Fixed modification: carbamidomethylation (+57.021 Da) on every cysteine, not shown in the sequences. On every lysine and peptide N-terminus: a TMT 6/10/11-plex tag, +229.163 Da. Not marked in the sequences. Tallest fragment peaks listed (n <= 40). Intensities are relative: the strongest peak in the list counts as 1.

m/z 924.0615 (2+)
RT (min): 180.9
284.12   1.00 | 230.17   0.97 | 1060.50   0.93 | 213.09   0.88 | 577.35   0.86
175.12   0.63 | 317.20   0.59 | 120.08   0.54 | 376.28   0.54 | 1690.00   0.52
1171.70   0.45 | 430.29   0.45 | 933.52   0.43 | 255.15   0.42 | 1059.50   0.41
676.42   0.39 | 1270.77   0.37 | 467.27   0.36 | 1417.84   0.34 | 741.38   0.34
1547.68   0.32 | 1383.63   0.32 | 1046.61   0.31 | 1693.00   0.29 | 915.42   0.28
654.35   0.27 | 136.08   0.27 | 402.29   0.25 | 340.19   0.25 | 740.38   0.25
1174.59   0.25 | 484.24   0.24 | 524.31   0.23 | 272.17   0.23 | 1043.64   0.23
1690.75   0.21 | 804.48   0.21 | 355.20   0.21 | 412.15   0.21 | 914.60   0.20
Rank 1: SLFVQELLLSTLVR (0.99)
Elemental formula: C83[13C]4H148N19[15N]O23 | Precursor error: -2.5 ppm | Bonds covered: 8 of 13 | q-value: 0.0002 | Source protein: E3 ubiquitin-protein ligase KCMF1 (KCMF1, Q9P0J7) | Position in protein: 317-330 | Taxon: Homo sapiens | Measured neutral mass: 1846.108 Da | Residues whose order the peaks leave open: L8-V13
Marked peaks: imm. F at 120.08, y1 at 175.12, tag ion at 230.17, b1 at 317.20, a2 at 402.29, b2 at 430.29, b3 at 577.35, b4 at 676.42, b5 at 804.48, y8 at 914.60, b6 at 933.52, y9 at 1043.64, b7 at 1046.61, y10 at 1171.70, y11 at 1270.77, y12 at 1417.84

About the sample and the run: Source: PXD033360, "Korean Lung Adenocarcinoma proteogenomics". Source organism: Homo sapiens. Sample conditions: material: lung tissue; clinical group: never-smoker lung adenocarcinoma without EGFR or ALK alteration; extract: tryptic peptides, high-pH reversed-phase fraction, global proteome; fraction: 10. Peptides were generated by digestion with trypsin. The spectra come from Q Exactive, and fragmentation was by HCD.